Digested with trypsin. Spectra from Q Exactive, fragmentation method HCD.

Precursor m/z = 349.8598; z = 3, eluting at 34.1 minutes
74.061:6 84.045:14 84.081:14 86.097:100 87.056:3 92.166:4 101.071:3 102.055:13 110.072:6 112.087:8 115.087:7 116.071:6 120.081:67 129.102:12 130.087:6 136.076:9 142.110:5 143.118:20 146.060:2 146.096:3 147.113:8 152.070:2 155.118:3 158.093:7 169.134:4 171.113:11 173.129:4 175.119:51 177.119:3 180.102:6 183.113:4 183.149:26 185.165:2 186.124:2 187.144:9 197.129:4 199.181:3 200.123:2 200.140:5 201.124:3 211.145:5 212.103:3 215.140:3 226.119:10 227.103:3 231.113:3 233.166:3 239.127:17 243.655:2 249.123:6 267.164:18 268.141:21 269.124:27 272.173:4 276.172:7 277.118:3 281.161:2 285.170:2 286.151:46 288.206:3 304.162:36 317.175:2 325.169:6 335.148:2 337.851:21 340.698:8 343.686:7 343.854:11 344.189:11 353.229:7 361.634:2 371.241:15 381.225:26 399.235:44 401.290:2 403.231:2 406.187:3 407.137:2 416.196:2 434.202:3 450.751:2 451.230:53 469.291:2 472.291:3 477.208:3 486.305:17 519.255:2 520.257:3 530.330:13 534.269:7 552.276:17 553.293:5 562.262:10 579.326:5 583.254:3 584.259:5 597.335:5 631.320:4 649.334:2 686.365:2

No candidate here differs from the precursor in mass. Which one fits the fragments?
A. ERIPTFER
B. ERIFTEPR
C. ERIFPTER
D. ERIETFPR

Which one? A, ERIPTFER. b and y ions matched in the spectrum: 11 for A, 7 for B, 7 for C and 7 for D.

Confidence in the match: high, 99%
Fragment annotation:
imm(L/I)	86.10
imm(F)	120.08
y3	451.23
y1	175.12
b2	286.15
b3	399.24
y2	304.16
b2-NH3	269.12
b3-H2O	381.23
IP-CO internal	183.15
b2-H2O	268.14
y4	552.28
a3	371.24
imm(E-H2O)	84.05
a1	102.06
prec-H2O 3+ isotope	344.19
prec-H2O 3+	343.85
y3 2+	226.12
imm(R-NH3)	112.09
y4-H2O	534.27
y1-NH3	158.09
imm(T)	74.06
TF internal	249.12
y5 2+	325.17
IP internal	211.15
b5	597.34
b5-H2O	579.33
y5-H2O	631.32
y3-NH3	434.20
FE internal	277.12
TF-H2O internal	231.11
y5	649.33
b3 2+	200.12